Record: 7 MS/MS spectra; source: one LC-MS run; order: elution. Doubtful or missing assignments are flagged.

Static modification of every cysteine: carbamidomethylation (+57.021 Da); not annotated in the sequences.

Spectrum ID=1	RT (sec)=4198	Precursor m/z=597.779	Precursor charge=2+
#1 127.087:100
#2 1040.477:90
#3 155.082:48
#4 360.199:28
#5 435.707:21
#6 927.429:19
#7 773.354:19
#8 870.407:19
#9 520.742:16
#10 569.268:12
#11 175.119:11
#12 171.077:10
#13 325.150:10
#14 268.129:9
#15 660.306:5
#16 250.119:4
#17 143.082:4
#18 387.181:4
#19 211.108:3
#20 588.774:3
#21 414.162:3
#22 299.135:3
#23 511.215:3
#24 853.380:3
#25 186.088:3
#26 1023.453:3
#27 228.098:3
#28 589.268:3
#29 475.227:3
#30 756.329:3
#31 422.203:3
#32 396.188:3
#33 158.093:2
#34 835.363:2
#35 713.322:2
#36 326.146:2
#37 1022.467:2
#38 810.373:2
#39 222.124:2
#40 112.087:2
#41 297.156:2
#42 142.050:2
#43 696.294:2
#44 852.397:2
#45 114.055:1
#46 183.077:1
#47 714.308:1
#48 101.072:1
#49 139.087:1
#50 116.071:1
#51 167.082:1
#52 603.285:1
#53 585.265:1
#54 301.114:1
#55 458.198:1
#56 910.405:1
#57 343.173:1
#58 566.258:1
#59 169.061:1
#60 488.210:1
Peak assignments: 175.119 y1 +R; 360.199 y3 +GQ; 475.227 y4 +D; 603.285 y5 +Q; 660.306 y6 +G; 773.354 y7 +P(+15.99); 387.181 y7 2+; 870.407 y8 +P; 435.707 y8 2+; 927.429 y9 +G; 1040.477 y10 +P(+15.99); 520.742 y10 2+; 569.268 y11 2+ +P; 155.082 b2 +GP; 268.129 b3 +P(+15.99); 325.150 b4 +G; 422.203 b5 +P; 835.363 b9; 158.093 y1-NH3; 343.173 y3-NH3; 458.198 y4-NH3; 756.329 y7-NH3; 852.397 y8-H2O; 853.380 y8-NH3; 910.405 y9-NH3; 1022.467 y10-H2O; 1023.453 y10-NH3; 250.119 b3-H2O; 127.087 a2; 297.156 a4; 588.774 prec-H2O 2+; 589.268 prec-NH3 2+; 143.082 internal P(+15.99)G-CO; 171.077 internal P(+15.99)G; 186.088 internal GQ; 211.108 internal PP(+15.99); 299.135 internal P(+15.99)GQ; 301.114 internal GQD; 396.188 internal PP(+15.99)GQ; 414.162 internal P(+15.99)GQD; 511.215 internal PP(+15.99)GQD; 566.258 internal P(+15.99)GPP(+15.99)GQ; 101.072 imm Q; 112.087 imm R-NH3
Top candidate: GPP(+15.99)GPP(+15.99)GQDGQR
Confidence: 75%

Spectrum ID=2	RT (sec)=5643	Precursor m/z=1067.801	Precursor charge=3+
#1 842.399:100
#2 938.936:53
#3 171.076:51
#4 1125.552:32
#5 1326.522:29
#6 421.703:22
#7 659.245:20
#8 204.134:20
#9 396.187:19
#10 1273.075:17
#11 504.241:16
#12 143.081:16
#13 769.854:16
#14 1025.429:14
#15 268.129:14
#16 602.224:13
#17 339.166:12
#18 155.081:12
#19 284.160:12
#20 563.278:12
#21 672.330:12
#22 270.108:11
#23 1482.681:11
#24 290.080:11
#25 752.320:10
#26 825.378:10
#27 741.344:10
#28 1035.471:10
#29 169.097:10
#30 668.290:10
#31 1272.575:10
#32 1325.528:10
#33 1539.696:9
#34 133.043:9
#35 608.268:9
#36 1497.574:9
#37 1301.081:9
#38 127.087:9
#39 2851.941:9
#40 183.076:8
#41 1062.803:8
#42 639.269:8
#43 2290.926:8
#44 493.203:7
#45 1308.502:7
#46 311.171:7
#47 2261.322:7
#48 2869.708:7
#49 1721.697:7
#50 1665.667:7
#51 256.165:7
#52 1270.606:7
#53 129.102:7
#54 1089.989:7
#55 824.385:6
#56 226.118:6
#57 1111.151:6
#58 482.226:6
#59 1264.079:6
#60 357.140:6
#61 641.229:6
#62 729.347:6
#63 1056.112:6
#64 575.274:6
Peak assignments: 204.134 y2 +GK; 504.241 y5 +GNE; 575.274 y6 +A; 672.330 y7 +P; 729.347 y8 +G; 842.399 y9 +P(+15.99); 421.703 y9 2+; 1125.552 y12 +P(+15.99)GL; 563.278 y12 2+; 741.344 y16 2+; 769.854 y17 2+ +G; 938.936 y21 2+; 290.080 b2 +CE; 602.224 b6; 659.245 b7 +G; 1025.429 b11; 129.102 y1-H2O; 824.385 y9-H2O; 825.378 y9-NH3; 641.229 b7-H2O; 1308.502 b14-NH3; 133.043 a1; 127.087 internal GP-CO; 143.081 internal GP(+15.99)-CO; 155.081 internal GP; 169.097 internal PA; 171.076 internal GP(+15.99); 226.118 internal AGP; 268.129 internal GPP(+15.99); 270.108 internal GPD; 284.160 internal P(+15.99)GL; 339.166 internal P(+15.99)AGP; 357.140 internal GEP(+15.99)G; 396.187 internal P(+15.99)GPAG
Top candidate: CEAGP(+15.99)AGPP(+15.99)GVNGEP(+15.99)GPAGPDGSP(+15.99)GLP(+15.99)GPAGNEGK
Confidence: 35%

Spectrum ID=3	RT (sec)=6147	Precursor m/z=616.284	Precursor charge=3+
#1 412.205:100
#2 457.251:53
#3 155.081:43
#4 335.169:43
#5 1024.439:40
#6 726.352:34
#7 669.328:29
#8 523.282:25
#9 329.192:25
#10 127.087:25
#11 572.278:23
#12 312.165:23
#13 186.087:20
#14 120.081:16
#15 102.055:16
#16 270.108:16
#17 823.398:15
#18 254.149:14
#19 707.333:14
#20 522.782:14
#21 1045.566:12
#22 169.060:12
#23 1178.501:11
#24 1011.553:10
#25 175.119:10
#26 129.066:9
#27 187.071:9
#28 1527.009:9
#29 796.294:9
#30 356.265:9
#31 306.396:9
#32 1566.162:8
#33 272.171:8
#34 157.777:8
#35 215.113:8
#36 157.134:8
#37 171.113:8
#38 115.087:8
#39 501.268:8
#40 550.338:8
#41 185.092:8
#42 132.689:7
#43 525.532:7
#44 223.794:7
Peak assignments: 175.119 y1 +R; 329.192 y3 +PG; 457.251 y5 +GA; 572.278 y6 +D; 669.328 y7 +P; 335.169 y7 2+; 726.352 y8 +G; 823.398 y9 +P; 412.205 y9 2+; 155.081 b2 +GP; 254.149 b3 +V; 707.333 b8; 1024.439 b11 +MGE; 1178.501 b13 +PG; 215.113 y2-NH3; 312.165 y3-NH3; 127.087 a2; 129.066 internal GA; 169.060 internal GE-H2O; 187.071 internal GE; 270.108 internal GPD; 102.055 imm E
Top candidate: GPVGPP(+15.99)GEMGEPGPDGAPGR
Confidence: 90%
Not ruled out: GPVGP(+15.99)PGEMGEPGPDGAPGR [5%]
Theoretical neutral mass: 1845.8316 Da; Protein match: Bm9021 (Bm1_13015, A0A0J9XNX4); Residues: 179-198

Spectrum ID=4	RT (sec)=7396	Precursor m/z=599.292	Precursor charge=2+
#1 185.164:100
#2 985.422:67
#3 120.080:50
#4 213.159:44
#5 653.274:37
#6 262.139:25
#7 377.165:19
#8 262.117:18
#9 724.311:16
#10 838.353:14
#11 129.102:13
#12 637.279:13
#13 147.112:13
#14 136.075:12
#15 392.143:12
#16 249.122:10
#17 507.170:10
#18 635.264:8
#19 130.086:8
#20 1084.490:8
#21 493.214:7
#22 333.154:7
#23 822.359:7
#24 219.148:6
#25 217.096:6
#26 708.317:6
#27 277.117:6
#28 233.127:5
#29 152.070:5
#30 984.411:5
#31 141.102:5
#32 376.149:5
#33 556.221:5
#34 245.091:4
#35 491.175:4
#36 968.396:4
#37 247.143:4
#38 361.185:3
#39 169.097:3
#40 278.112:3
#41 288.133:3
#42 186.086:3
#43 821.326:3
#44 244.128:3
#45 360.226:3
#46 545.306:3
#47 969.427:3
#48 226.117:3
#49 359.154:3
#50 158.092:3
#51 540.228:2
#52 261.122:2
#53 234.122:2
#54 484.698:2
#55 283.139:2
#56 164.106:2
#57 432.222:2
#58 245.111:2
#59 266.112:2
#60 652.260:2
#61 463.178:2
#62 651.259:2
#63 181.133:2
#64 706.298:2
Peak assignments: 147.112 y1 +K; 262.139 y2 +D; 377.165 y3 +D; 540.228 y4 +Y; 653.274 y5 +P(+15.99); 724.311 y6 +A; 838.353 y7 +N; 985.422 y8 +F; 493.214 y8 2+; 1084.490 y9 +V; 213.159 b2 +IV; 360.226 b3 +F; 545.306 b5 +NA; 129.102 y1-H2O; 130.086 y1-NH3; 244.128 y2-H2O; 245.111 y2-NH3; 359.154 y3-H2O; 635.264 y5-H2O; 706.298 y6-H2O; 821.326 y7-NH3; 968.396 y8-NH3; 484.698 y8-NH3 2+; 185.164 a2; 158.092 internal NA-CO; 186.086 internal NA; 219.148 internal VF-CO; 234.122 internal FN-CO; 247.143 internal VF; 249.122 internal P(+15.99)Y-CO; 262.117 internal FN; 277.117 internal P(+15.99)Y; 333.154 internal FNA; 361.185 internal VFN; 392.143 internal P(+15.99)YD; 432.222 internal VFNA; 463.178 internal AP(+15.99)YD; 507.170 internal P(+15.99)YDD; 120.080 imm F; 136.075 imm Y
Top candidate: IVFNAP(+15.99)YDDK
Confidence: 70%

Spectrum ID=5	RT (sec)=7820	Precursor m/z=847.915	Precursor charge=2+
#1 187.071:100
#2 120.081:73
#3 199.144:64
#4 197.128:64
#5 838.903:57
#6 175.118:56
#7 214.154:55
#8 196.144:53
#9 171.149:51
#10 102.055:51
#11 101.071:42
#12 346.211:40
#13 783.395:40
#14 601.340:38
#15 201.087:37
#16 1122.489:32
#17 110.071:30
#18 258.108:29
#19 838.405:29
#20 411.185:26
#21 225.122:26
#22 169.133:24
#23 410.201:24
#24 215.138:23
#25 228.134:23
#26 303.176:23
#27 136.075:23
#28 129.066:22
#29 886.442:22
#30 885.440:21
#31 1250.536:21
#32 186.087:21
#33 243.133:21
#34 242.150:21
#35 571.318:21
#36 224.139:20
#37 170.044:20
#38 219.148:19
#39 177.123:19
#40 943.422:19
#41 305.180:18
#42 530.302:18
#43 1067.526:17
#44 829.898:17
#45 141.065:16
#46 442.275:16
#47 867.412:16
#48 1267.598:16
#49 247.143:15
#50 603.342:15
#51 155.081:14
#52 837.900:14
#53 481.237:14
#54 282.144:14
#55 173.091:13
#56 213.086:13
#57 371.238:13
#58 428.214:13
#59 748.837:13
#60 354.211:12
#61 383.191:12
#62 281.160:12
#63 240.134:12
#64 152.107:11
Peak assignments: no assignments
Top candidate: none found

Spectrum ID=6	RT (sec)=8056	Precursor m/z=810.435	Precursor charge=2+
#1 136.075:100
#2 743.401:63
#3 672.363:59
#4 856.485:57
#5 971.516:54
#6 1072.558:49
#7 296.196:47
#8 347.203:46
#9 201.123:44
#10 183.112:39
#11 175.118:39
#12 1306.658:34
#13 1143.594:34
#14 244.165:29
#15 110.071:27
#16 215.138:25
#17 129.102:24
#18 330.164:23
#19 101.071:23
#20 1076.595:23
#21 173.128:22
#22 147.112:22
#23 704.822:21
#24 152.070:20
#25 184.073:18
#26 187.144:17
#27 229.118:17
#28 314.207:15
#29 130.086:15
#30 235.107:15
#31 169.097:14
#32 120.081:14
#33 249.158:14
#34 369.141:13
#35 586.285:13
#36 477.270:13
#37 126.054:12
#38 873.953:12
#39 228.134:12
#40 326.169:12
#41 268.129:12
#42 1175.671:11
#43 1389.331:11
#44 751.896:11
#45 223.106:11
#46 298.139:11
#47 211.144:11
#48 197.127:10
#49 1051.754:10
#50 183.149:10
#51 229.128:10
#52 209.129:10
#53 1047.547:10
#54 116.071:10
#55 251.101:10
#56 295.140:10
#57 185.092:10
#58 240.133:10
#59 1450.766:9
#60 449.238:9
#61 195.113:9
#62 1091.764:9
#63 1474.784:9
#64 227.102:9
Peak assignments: 175.118 y1 +R; 347.203 y3 +TA; 672.363 y6 +PLD; 743.401 y7 +A; 856.485 y8 +L; 971.516 y9 +N(+0.98); 1072.558 y10 +T; 1143.594 y11 +A; 1306.658 y12 +Y; 201.123 b2 +VT; 314.207 b3 +I; 477.270 b4 +Y; 229.128 y2-NH3; 751.896 y14-H2O 2+; 183.112 b2-H2O; 296.196 b3-H2O; 173.128 a2; 169.097 internal AP; 183.149 internal PL-CO; 187.144 internal TI-CO; 197.127 internal TI-H2O; 211.144 internal PL; 215.138 internal TI; 229.118 internal N(+0.98)L; 235.107 internal YA; 326.169 internal PLD; 330.164 internal TN(+0.98)L; 449.238 internal TIYA; 136.075 imm Y
Top candidate: VTIYATN(+0.98)LAPLDTAR
Confidence: 99%
Theoretical neutral mass: 1618.8566 Da; Protein match: UNC-52/Perlecan, putative (Bm8494, A0A4E9FES7); Residues: 2254-2268

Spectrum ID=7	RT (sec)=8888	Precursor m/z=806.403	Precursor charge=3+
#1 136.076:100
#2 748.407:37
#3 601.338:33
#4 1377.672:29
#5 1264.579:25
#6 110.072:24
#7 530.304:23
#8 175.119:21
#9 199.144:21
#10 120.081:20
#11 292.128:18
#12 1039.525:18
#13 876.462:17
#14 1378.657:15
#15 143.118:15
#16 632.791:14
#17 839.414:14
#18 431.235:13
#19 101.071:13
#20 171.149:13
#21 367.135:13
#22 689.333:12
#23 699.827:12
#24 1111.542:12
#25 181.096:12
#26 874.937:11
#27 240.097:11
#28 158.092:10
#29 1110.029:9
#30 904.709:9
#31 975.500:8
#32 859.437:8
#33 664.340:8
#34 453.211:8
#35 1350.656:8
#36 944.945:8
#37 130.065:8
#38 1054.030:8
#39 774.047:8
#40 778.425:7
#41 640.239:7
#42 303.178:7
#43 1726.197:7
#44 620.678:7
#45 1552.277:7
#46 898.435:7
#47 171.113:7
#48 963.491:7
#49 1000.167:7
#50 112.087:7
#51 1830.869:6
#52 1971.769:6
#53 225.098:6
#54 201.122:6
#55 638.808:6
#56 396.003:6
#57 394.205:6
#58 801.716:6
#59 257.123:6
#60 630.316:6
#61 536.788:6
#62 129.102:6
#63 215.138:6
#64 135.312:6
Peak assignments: 175.119 y1 +R; 303.178 y2 +Q; 431.235 y3 +Q; 530.304 y4 +V; 601.338 y5 +A; 748.407 y6 +F; 876.462 y7 +Q; 1039.525 y8 +Y; 199.144 b2 +VV; 664.340 b6; 963.491 b9 +LAD; 1264.579 b12 +EDG; 632.791 b12 2+; 1377.672 b13 +I; 689.333 b13 2+; 158.092 y1-NH3; 859.437 y7-NH3; 171.149 a2; 143.118 internal GI-CO; 171.113 internal GI; 257.123 internal QQ; 292.128 internal YQ; 367.135 internal NDH; 101.071 imm Q; 110.072 imm H; 112.087 imm R-NH3; 120.081 imm F; 136.076 imm Y
Top candidate: VVVNDHLADEDGIYQFAVQQR with an M+1 precursor
Confidence: 99%
Theoretical neutral mass: 2415.1819 Da; Protein match: BMA-FLN-2, isoform a (bma-fln-2, A0A0H5S7S3); Residues: 2489-2509

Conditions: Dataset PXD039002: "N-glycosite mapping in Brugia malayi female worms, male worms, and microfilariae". Organism(s): Brugia malayi. Enzymatic digestion was performed using trypsin. MS used: Q Exactive.